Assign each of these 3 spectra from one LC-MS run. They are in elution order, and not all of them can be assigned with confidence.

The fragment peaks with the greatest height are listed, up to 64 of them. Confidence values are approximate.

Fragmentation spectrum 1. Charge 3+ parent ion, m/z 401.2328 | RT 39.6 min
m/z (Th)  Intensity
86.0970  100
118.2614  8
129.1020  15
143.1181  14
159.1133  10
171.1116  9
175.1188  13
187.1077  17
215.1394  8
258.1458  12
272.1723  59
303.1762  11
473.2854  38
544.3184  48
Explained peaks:
L/I immonium: 86.10
int(GI-CO): 143.12
int(GI): 171.11
y1: 175.12
y2: 303.18
y4: 473.29
Potential peptides:
1) KPWFGIAVQR - very likely, 90%
Molecular formula: C58H88N16O12 | Error: -0.2 ppm | Matched intensity: 51% | Observed mass: 1200.677 Da

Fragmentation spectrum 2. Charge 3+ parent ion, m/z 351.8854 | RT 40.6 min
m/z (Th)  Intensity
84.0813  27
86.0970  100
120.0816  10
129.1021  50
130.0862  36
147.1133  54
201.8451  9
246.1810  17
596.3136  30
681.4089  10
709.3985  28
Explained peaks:
K-NH3 immonium: 84.08
L/I immonium: 86.10
y1-H2O: 129.10
y1-NH3: 130.09
y1: 147.11
Potential peptides:
1) KRPLVPDTK - toss-up, 60%
Observed mass: 1052.634 Da

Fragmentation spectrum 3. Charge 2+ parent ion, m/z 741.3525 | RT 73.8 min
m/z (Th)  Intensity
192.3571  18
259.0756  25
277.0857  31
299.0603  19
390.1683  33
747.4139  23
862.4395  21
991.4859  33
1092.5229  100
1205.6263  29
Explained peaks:
b2-H2O: 259.08
b2: 277.09
b3: 390.17
y6: 747.41
y7: 862.44
y8: 991.49
y9: 1092.52
y10: 1205.63
Potential peptides:
1) M[+15.9949]ELTEDTWSVVR - very likely, 90%
Molecular formula: C63H100N16O23S | Error: +2.5 ppm | Matched intensity: 89% | Observed mass: 1480.690 Da

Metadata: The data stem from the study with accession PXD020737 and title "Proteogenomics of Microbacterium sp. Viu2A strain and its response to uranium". Organism of origin: Microbacterium sp. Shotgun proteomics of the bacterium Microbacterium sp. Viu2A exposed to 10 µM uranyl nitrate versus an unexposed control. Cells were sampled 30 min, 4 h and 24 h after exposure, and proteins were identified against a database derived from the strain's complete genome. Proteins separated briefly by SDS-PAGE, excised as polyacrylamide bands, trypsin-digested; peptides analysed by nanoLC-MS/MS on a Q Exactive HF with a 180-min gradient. Experimental condition: strain: Viu2A. The proteins had been digested by trypsin. The mass spectrometer was Q Exactive HF.